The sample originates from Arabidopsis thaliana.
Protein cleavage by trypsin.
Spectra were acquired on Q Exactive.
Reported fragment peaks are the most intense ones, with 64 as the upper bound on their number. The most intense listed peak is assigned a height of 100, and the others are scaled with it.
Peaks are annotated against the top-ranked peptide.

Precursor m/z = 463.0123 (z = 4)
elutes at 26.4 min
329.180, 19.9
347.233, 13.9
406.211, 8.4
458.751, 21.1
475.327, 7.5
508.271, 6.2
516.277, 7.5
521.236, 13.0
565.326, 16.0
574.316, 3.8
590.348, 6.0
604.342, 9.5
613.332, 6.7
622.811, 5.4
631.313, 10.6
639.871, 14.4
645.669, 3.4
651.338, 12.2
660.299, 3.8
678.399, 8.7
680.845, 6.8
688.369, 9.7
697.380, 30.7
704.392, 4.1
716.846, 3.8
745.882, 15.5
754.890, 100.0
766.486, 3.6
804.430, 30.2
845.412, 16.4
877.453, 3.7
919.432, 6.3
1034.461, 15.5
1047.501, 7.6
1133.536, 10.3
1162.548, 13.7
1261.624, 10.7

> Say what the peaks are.
347.233 y3; 458.751 prec-17^4+; 475.327 y4; 508.271 b9-17^2+; 574.316 y15^3+; 590.348 y5; 604.342 y10^2+; 639.871 y11^2+; 688.369 y12-18^2+; 697.380 y12^2+; 704.392 y6; 745.882 y13-18^2+; 754.890 y13^2+; 804.430 y14^2+

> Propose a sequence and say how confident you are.
  KLVDDASRFLNDKVTK | 99%

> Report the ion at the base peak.
The annotation at m/z 754.890 is y13^2+, which stands for the last 13 residues (DDASRFLNDKVTK), charge 2+.

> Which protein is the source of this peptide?
Heat shock 70 kDa protein 7, chloroplastic (HSP70-7, Q9LTX9), residues 198 to 213; it is shared, with other genes numbering 4.

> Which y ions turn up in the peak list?
y3, y4, y5, y6, y10, y11, y12, y13, y14 and y15.

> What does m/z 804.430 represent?
m/z 804.430 corresponds to y14^2+, i.e. the last 14 residues (VDDASRFLNDKVTK), charge 2+.